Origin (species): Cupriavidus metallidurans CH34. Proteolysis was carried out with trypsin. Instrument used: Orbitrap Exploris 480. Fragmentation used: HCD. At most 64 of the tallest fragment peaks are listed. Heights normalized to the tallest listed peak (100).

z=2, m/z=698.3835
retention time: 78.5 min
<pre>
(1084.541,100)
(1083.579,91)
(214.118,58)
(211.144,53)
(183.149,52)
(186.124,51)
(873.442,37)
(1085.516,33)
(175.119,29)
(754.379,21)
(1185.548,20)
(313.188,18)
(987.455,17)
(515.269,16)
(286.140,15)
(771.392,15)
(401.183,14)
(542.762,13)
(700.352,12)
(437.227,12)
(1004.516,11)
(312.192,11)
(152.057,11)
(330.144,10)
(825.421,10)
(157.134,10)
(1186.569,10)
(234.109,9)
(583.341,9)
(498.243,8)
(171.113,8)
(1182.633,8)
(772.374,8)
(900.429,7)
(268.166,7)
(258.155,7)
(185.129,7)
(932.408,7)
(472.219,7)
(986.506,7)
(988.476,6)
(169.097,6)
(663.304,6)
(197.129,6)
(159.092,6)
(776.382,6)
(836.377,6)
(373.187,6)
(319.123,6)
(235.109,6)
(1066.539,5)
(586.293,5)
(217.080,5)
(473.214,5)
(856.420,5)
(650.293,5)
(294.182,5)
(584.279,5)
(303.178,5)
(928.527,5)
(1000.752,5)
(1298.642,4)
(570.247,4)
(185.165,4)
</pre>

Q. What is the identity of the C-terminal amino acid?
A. R (arginine).

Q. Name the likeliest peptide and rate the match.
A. NVVPLPLQSSADR (99%)

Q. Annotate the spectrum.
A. y1+ 175.119 | y6+ 663.304 | y7+ 776.382 | y8+ 873.442 | y8++ 437.227 | y10+ 1083.579 | y11+ 1182.633 | b2+ 214.118 | b3+ 313.188 | y8-NH3+ 856.420 | y10-NH3+ 1066.539 | a2+ 186.124

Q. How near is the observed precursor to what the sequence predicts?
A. The expected m/z is 698.3832, making the error +0.5 ppm.